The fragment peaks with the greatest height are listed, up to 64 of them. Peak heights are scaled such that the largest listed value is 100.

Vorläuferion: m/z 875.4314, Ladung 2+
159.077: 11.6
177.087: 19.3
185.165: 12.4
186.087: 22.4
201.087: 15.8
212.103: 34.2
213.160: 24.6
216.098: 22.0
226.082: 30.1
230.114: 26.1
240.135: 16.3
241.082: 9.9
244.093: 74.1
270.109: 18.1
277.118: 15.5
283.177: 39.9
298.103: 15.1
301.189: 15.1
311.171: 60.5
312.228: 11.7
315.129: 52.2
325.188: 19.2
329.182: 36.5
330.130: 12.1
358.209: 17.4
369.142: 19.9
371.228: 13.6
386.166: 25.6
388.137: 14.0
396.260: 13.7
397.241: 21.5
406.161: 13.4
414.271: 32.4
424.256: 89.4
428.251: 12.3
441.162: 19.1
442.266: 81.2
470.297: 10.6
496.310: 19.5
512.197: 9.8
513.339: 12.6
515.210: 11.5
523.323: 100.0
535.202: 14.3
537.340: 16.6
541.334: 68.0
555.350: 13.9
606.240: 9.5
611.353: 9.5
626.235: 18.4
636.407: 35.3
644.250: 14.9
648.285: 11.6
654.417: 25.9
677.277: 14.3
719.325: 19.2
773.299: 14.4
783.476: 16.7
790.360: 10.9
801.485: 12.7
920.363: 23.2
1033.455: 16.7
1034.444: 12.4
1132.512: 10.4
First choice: AGTVLVLFEEEAANEAS (90%)
Molecular formula: C76H120N18O29
Theoretical neutral mass: 1748.8469 Da
Mass error: +0.8 ppm
Measured neutral mass: 1748.848 Da
Labelled peaks: 177.087 [y2] | 230.114 [b3] | 329.182 [b4] | 442.266 [b5] | 541.334 [b6] | 654.417 [b7] | 801.485 [b8] | 159.077 [y2-H2O] | 212.103 [b3-H2O] | 311.171 [b4-H2O] | 424.256 [b5-H2O] | 523.323 [b6-H2O] | 636.407 [b7-H2O] | 783.476 [b8-H2O] | 301.189 [a4] | 414.271 [a5] | 513.339 [a6] | 185.165 [internal VL-CO] | 186.087 [internal AN] | 201.087 [internal EA] | 213.160 [internal VL] | 216.098 [internal NE-CO] | 226.082 [internal NE-H2O] | 244.093 [internal NE] | 277.118 [internal FE] | 312.228 [internal VLV] | 315.129 [internal ANE] | 330.130 [internal EEA] | 371.228 [internal GTVL] | 386.166 [internal EAAN] | 388.137 [internal EEE] | 406.161 [internal FEE] | 535.202 [internal FEEE]

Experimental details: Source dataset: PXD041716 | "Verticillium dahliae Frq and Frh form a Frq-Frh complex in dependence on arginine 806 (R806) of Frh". Biological source: Verticillium dahliae JR2. Recorded for this sample: strain: JR2; material: mycelium; medium: simulated xylem medium; time: 2 days; extract: GFP pull-down eluate. Peptides were generated by digestion with trypsin. Data acquired on Q Exactive HF. Where isotope peaks gave a fragment's charge, it was converted to its singly charged m/z.